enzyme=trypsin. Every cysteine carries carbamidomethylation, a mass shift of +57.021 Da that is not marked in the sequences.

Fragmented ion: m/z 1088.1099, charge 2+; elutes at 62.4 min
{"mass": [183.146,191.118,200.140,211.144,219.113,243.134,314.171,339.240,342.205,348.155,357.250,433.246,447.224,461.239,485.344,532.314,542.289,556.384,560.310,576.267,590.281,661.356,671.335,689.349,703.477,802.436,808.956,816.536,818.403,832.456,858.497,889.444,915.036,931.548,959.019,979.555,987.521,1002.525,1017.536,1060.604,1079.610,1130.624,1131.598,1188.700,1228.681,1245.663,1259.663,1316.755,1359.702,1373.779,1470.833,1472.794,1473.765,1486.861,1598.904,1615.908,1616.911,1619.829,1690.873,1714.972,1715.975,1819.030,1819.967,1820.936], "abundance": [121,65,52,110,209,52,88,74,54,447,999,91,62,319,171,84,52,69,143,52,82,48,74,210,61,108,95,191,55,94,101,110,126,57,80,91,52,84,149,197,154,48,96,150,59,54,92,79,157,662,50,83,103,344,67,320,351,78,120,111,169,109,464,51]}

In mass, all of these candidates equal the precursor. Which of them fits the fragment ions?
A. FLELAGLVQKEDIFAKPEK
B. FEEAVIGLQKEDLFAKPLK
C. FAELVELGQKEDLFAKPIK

Answer: C, FAELVELGQKEDLFAKPIK.

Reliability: 0.99
Explained peaks: 191.12 a2; 200.14 internal-AK; 211.14 internal-PI; 219.11 b2; 243.13 internal-EL; 314.17 internal-AEL; 339.24 y3-H2O; 342.21 internal-ELV; 348.16 b3; 357.25 y3; 433.25 a4; 447.22 internal-DLFA; 461.24 b4; 485.34 y4; 532.31 a5; 556.38 y5; 560.31 b5; 661.36 a6; 671.34 b6-H2O; 689.35 b6; 802.44 b7; 816.54 y7; 987.52 b9; 1060.60 y9; 1188.70 y10; 1316.76 y11; 1373.78 y12; 1486.86 y13; 1615.91 y14; 1616.91 y14 M+1; 1619.83 b14; 1690.87 b15; 1714.97 y15; 1715.98 y15 M+1